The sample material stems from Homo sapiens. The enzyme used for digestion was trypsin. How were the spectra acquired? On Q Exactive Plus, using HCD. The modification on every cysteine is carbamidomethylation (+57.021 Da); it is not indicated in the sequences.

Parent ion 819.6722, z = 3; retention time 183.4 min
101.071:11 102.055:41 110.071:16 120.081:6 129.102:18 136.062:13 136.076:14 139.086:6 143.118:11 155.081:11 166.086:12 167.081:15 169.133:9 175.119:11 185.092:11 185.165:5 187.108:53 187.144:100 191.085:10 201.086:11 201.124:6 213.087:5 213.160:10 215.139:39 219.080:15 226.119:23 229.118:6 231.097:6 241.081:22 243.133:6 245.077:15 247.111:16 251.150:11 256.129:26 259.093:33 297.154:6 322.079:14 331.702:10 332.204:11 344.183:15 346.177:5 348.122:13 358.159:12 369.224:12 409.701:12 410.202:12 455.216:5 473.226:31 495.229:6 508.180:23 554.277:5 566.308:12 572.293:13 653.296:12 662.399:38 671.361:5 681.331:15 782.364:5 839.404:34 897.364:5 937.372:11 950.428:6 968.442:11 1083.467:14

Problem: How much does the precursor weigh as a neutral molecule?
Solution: The m/z less the proton mass (1.00728), all multiplied by 3, is 2455.995 Da.

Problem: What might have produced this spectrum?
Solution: TLEEVVM[Oxidation]AEEEDEGTDRPGS[Phospho]PA
Assignment confidence: 99%

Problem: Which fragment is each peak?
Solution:
ion	m/z
y(2)	187.108
y(5)	508.180
y(9)	937.372
b(2)	215.139
b(3)	344.183
b(4)	473.226
b(5)	572.293
b(6)	671.361
y(3)-H3PO4	256.129
y(5)-H3PO4	410.202
y(6)-H3PO4	566.308
y(7)-H3PO4	681.331
y(9)-H3PO4	839.404
y(10)-H3PO4	968.442
y(11)-H3PO4	1083.467
b(4)-H2O	455.216
b(5)-H2O	554.277
a(2)	187.144
PG internal	155.081
M[Oxidation]A-CO internal	191.085
AE internal	201.086
EV-CO internal	201.124
M[Oxidation]A internal	219.080
EV internal	229.118
EE-CO internal	231.097
EE-H2O internal	241.081
LE internal	243.133
ED internal	245.077
VM[Oxidation] internal	247.111
EE internal	259.093
PGS[Phospho] internal	322.079
VVM[Oxidation] internal	346.177
M[Oxidation]AE internal	348.122
EEV internal	358.159
imm. E	102.055

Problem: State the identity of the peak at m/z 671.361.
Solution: The identity of the m/z 671.361 peak is b(6): the first 6 residues (TLEEVV), charge 1+.

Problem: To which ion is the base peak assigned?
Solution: Identity of m/z 187.144: a(2) - the first 2 residues (TL), charge 1+, minus CO.